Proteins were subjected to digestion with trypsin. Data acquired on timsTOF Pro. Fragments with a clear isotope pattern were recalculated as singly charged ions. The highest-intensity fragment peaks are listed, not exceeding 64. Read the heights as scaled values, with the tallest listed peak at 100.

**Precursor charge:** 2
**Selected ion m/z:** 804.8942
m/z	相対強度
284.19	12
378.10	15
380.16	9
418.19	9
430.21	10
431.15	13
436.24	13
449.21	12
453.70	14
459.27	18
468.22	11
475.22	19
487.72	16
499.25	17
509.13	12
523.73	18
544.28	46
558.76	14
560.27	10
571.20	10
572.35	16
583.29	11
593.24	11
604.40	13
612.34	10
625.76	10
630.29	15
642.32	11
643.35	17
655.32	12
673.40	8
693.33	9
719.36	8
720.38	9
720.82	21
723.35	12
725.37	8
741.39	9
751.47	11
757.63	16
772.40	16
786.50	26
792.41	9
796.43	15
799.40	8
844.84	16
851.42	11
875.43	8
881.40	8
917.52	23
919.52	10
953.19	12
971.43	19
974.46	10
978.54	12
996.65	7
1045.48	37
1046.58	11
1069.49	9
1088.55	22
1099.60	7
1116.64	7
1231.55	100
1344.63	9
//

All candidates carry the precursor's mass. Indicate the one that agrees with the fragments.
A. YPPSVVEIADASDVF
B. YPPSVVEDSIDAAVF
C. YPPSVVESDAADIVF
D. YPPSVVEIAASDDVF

C, which is YPPSVVESDAADIVF.

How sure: 0.99
Peak labels: b5 at 544.28 | b6 at 643.35 | b7 at 772.40 | b9 at 974.46 | b10 at 1045.48 | b12 at 1231.55 | b13 at 1344.63